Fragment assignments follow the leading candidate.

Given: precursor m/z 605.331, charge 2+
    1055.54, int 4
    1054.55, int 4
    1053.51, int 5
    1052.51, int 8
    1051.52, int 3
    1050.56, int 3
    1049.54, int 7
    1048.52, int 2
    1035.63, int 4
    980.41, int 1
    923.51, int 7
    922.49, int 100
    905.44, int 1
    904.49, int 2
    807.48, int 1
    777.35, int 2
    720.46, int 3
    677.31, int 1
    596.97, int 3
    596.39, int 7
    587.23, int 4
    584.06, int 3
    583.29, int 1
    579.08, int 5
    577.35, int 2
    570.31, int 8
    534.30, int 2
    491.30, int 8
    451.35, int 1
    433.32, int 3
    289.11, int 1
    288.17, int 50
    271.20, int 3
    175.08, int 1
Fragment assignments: 922.49 = b5, 288.17 = y2, 923.51 = b5 M+1, 596.39 = parent-H2O(2+), 1035.63 = b6, 433.32 = b1, 271.20 = y2-NH3, 720.46 = b3, 777.35 = y6, 904.49 = b5-H2O, 534.30 = b2, 807.48 = b4
Sequences that fit: {"[+304.2071]-QTWSDLR": "99%"}
Mods: a TMTpro tag on the N-terminus; Chemical formula: C47[13C]7H85N13[15N]2O16

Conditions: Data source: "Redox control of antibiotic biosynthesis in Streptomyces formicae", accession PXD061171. This sample is of Streptomyces formicae origin. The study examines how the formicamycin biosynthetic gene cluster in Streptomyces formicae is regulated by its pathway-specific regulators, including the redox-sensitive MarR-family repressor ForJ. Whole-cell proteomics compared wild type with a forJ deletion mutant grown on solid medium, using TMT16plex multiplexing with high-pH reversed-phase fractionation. Sample conditions: material: whole-cell biomass; medium: SFM agar; time: 5 days growth. Digested with trypsin. MS instrument: Orbitrap Eclipse | fragmentation: CID. Fragment masses are of low resolution, good to about 0.5 m/z.